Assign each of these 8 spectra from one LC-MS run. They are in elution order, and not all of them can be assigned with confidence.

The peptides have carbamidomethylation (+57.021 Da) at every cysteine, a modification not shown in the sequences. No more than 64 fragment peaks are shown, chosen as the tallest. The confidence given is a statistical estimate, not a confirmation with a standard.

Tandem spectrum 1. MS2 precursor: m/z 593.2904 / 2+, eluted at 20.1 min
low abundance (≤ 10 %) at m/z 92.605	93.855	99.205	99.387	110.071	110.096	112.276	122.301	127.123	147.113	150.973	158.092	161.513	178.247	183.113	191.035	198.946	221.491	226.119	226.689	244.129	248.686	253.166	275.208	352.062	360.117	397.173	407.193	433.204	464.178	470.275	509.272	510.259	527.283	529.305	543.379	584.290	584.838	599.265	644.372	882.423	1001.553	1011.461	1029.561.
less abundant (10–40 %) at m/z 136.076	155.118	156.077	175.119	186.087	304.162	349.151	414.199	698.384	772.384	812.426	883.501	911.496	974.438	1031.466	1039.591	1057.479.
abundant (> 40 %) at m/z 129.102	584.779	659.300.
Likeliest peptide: (+26)-KGSDIPEEER
Confidence: 75%
Could also be: something unlisted - 25%
Identified fragments:
mz,ion
127.12,a1
155.12,b1
158.09,y1-NH3
175.12,y1
304.16,y2
397.17,b4-NH3
414.20,b4
433.20,y3
509.27,b5-H2O
510.26,b5-NH3
527.28,b5
584.29,precursor-H2O^2+
584.78,precursor-NH3^2+
659.30,y5
772.38,y6
882.42,b8
974.44,y8
1011.46,b9
1031.47,y9

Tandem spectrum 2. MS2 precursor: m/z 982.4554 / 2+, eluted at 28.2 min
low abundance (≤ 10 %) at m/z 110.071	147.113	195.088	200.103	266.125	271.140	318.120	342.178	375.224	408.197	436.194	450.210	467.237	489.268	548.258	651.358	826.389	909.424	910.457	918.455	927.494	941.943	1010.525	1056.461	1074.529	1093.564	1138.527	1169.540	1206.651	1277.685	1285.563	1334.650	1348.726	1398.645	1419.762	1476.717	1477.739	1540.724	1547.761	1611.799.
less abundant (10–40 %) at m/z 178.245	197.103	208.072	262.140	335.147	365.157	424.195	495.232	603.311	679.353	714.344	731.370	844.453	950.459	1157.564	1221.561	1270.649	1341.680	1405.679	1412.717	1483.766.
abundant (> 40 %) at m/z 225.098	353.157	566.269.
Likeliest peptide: SHQAAAIM(ox)MM(diox)IQNNLDK
Confidence: 50%
Could also be: SHQAAAIM(ox)M(diox)MIQNNLDK - 40%
Same sequence; the site is what is uncertain.
Source protein: Urocanate hydratase (hutU, A0A2A6EE48)
Identified fragments under the best match:
mz,ion
110.07,Imm-H
147.11,y1
197.10,a2
200.10,int(QA)
225.10,b2
262.14,y2
266.13,int(HQ)
271.14,int(QAA)
335.15,b3-H2O
342.18,int(NNL)
353.16,b3
375.22,y3
408.20,int(HQAA)
424.20,b4
467.24,a5
489.27,y4
495.23,b5
548.26,b6-H2O
566.27,b6
603.31,y5
651.36,a7
679.35,b7
714.34,y6-NH3
731.37,y6
826.39,b8
844.45,y7
950.46,precursor-CH4SO^2+
1056.46,b10-CH4SO
1138.53,y9
1169.54,b11-CH4SO
1221.56,y10-CH4SO
1285.56,y10
1334.65,y11-CH4SO
1398.65,y11
1405.68,y12-CH4SO
1476.72,y13-CH4SO
1540.72,y13
1547.76,y14-CH4SO

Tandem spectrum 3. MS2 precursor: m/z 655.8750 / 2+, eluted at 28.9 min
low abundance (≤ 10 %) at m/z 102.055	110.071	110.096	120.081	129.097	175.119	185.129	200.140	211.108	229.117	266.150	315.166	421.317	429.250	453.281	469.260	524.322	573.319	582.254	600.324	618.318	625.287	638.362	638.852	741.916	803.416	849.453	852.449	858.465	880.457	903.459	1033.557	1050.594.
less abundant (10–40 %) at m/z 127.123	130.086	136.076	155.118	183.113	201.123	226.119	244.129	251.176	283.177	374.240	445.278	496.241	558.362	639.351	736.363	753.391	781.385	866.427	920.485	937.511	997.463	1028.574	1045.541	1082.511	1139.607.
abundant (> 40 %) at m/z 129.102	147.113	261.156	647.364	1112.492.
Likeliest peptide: (+26)-KQGLANDIALNK
Confidence: 90%
Mods: an acetaldehyde adduct on the N-terminus
Calculated monoisotopic mass: 1309.7354 Da
Cleavages seen: 10 of 11
Identified fragments:
mz,ion
127.12,a1
129.10,y1-H2O
130.09,y1-NH3
147.11,y1
155.12,b1
185.13,int(LA)
201.12,int(DI-CO)
229.12,int(DI)
244.13,y2-NH3
261.16,y2
266.15,b2-NH3
283.18,b2
374.24,y3
445.28,y4
453.28,b4
469.26,b9^2+
524.32,b5
558.36,y5
638.36,b6
647.36,precursor-NH3^2+
736.36,b7-NH3
753.39,b7
849.45,b8-NH3
858.47,y8
920.49,b9-NH3
937.51,b9
1028.57,y10
1050.59,b10
1139.61,y11-NH3

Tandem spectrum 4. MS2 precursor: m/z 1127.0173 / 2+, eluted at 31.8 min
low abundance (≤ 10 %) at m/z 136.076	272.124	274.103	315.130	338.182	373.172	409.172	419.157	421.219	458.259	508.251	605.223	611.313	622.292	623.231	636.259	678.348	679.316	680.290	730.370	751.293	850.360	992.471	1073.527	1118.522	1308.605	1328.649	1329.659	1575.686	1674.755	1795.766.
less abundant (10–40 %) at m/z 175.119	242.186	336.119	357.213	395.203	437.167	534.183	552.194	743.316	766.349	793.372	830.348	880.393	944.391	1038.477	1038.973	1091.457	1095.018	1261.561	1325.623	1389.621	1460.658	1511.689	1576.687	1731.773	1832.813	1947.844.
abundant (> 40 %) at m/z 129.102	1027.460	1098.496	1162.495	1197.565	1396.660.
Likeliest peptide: LKN(deam)TGYDAQVAFNSGNSM(ox)YR
Confidence: 98%
Mods: deamidation on N3 and oxidation on M18
Calculated monoisotopic mass: 2252.0168 Da
Cleavages seen: 14 of 19
Identified fragments:
mz,ion
136.08,Imm-Y
175.12,y1
242.19,b2
274.10,int(N(deam)TG)
315.13,int(DAQ)
336.12,int(GYD)
338.18,y2
357.21,b3
421.22,y3-CH4SO
437.17,int(N(deam)TGY)
458.26,b4
508.25,y4-CH4SO
622.29,y5-CH4SO
678.35,b6
679.32,y6-CH4SO
743.32,y6
766.35,y7-CH4SO
793.37,b7
830.35,y7
880.39,y8-CH4SO
944.39,y8
992.47,b9
1027.46,y9-CH4SO
1073.53,b10-H2O
1091.46,y9
1095.02,precursor-CH4SO^2+
1098.50,y10-CH4SO
1162.50,y10
1197.57,y11-CH4SO
1261.56,y11
1325.62,y12-CH4SO
1389.62,y12
1396.66,y13-CH4SO
1460.66,y13
1511.69,y14-CH4SO
1575.69,y14
1576.69,y14 M+1
1674.76,y15-CH4SO
1731.77,y16-CH4SO
1795.77,y16
1832.81,y17-CH4SO
1947.84,y18-CH4SO

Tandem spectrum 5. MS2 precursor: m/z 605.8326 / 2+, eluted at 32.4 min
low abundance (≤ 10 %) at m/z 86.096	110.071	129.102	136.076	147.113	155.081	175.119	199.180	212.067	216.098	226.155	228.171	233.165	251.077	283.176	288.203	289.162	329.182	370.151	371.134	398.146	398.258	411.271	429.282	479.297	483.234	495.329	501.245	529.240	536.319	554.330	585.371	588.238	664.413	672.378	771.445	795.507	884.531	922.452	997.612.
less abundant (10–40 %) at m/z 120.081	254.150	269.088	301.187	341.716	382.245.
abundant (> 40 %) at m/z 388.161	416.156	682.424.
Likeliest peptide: N(-nh3)NGFIPGVKPGK
Confidence: 35%
Could also be: NN(-nh3)GFIPGVKPGK - 35%; something unlisted - 30%
Same sequence; the site is what is uncertain.
Identified fragments under the best match:
mz,ion
86.10,Imm-L/I
120.08,Imm-F
129.10,y1-H2O
147.11,y1
155.08,int(PG)
212.07,b2
226.16,int(KP)
228.17,int(VK)
251.08,b3-H2O
254.15,int(PGV)
269.09,b3
283.18,y3-H2O
301.19,y3
341.72,y7^2+
382.25,int(PGVK)
388.16,a4
398.15,b4-H2O
398.26,y8^2+
411.27,y4-H2O
416.16,b4
429.28,y4
479.30,int(PGVKP)
501.25,a5
529.24,b5
536.32,int(PGVKPG)
585.37,y6
682.42,y7
795.51,y8

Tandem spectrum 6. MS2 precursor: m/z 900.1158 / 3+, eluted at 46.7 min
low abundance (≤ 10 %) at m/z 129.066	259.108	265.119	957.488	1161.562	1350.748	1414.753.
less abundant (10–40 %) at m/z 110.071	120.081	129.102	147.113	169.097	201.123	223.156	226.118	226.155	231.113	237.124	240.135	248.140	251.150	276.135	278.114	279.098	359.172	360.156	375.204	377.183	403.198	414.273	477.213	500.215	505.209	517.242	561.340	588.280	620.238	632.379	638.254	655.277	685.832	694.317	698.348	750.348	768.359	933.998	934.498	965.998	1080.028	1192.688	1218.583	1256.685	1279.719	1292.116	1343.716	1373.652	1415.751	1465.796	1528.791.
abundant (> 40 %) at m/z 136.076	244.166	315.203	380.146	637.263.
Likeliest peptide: QFTYDIPADFN(deam)ASKMHVVAFVAPK via the M+1 peak
Confidence: 85%
Could also be: something unlisted - 15%
Mods: deamidation on N11
Calculated monoisotopic mass: 2696.3309 Da
Cleavages seen: 10 of 23
Source protein: CARDB domain-containing protein (CUC04_07400, A0A2G9IHK5)
Identified fragments:
mz,ion
110.07,Imm-H
120.08,Imm-F
129.10,y1-H2O
136.08,Imm-Y
147.11,y1
169.10,int(PA)
226.16,y2-H2O
237.12,int(TY-CO)
244.17,y2
248.14,a2
259.11,b2-NH3
265.12,int(TY)
276.14,b2
279.10,int(YD)
315.20,y3
359.17,b3-H2O
360.16,b3-NH3
377.18,b3
380.15,int(TYD)
414.27,y4
561.34,y5
632.38,y6
637.26,b5-H2O
655.28,b5
750.35,b6-H2O
768.36,b6
1218.58,b22-H2O^2+

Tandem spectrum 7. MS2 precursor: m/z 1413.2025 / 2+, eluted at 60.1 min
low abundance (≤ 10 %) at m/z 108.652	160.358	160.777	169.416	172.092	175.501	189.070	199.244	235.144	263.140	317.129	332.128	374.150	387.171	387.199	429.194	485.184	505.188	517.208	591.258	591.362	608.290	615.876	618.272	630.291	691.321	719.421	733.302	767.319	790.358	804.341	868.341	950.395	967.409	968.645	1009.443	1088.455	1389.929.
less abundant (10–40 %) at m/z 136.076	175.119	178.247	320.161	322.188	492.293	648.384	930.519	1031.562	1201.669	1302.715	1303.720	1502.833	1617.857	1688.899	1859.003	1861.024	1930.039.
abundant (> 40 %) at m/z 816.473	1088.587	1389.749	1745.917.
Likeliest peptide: no peptide assigned

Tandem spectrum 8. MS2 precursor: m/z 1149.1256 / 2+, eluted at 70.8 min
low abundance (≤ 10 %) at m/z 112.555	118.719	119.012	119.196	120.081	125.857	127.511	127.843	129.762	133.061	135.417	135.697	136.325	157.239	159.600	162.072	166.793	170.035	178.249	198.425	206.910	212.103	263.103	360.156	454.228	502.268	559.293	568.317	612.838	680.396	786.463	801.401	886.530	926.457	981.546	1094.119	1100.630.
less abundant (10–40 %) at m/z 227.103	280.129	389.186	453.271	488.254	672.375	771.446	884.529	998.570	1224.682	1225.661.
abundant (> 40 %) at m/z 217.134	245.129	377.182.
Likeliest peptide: IGIIGAM(ox)IVNPEILILDEPFN
Confidence: 90%
Mods: oxidation on M7
Calculated monoisotopic mass: 2296.2389 Da
Cleavages seen: 6 of 20
Identified fragments:
mz,ion
120.08,Imm-F
133.06,y1
212.10,int(NP)
217.13,int(PF-CO)
227.10,int(PE)
245.13,int(PF)
263.10,y2-NH3
280.13,y2
360.16,y3-NH3
377.18,y3
389.19,int(IGAM(ox))
453.27,int(PEIL)
454.23,int(NPEI)
672.38,b7
884.53,b9
981.55,b10-NH3
998.57,b10

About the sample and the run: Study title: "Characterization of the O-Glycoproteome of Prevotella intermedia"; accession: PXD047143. This sample is of Prevotella intermedia ATCC 25611 = DSM 20706 origin. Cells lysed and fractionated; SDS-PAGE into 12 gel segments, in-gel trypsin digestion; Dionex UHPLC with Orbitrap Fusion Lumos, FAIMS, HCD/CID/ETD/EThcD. Sample conditions: strain: ATCC 25611. The proteins underwent trypsin digestion. The spectra were recorded on Orbitrap Fusion Lumos.